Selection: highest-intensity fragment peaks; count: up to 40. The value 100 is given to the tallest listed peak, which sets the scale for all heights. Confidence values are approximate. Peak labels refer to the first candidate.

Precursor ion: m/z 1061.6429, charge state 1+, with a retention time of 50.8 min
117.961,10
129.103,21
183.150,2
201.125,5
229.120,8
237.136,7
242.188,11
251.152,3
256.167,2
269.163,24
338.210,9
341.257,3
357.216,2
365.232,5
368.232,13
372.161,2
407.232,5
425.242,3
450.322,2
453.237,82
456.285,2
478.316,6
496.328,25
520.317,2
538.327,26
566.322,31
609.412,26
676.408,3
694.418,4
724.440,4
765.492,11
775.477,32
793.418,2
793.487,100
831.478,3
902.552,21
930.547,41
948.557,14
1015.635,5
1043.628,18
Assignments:
y2+: 269.163
y3+: 368.232
y4+: 496.328
y5+: 609.412
y6+: 724.440
b3+: 338.210
b4+: 453.237
b5+: 566.322
b6+: 694.418
b7+: 793.487
b8+: 930.547
y2-H2O+: 251.152
y4-H2O+: 478.316
b6-H2O+: 676.408
b7-H2O+: 775.477
a4+: 425.242
a5+: 538.327
a7+: 765.492
a8+: 902.552
prec-H2O+: 1043.628
int. LD-CO: 201.125
int. LD: 229.120
int. VH: 237.136
int. IK: 242.188
int. IKV: 341.257
int. DIK: 357.216
int. KVH: 365.232
int. DIKV: 456.285
Peptide call: [Gln->pyro-Glu]-QLLDIKVHL
Reliability: 99%
Competing matches: -
Modified residues: cyclisation to pyroglutamate on the N-terminus
Formula: C50H84N12O13
Precursor error: +7.1 ppm
Share of listed intensity explained: 88%
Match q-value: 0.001
Measured neutral mass: 1060.636 Da
Residues whose order the peaks leave open: Q1-L3

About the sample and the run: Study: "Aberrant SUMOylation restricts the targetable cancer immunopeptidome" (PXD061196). Species of origin: Homo sapiens. Cells lysed in 1% CHAPS; HLA-A/B/C complexes immunopurified with W6/32 antibody, peptides eluted with 1% TFA, C18 desalted; nano-LC-MS/MS data-dependent acquisition on Orbitrap, unspecific Byonic search with netMHCpan binding assignment. The sample: strain: Karpas-1106P; material: cells (cell line); health: primary mediastinal large B-cell lymphoma; extract: HLA class-I bound peptides (W6/32 immunopurification). Enzyme: none (no digestion step). The instrument was Q Exactive, and the fragmentation method was HCD.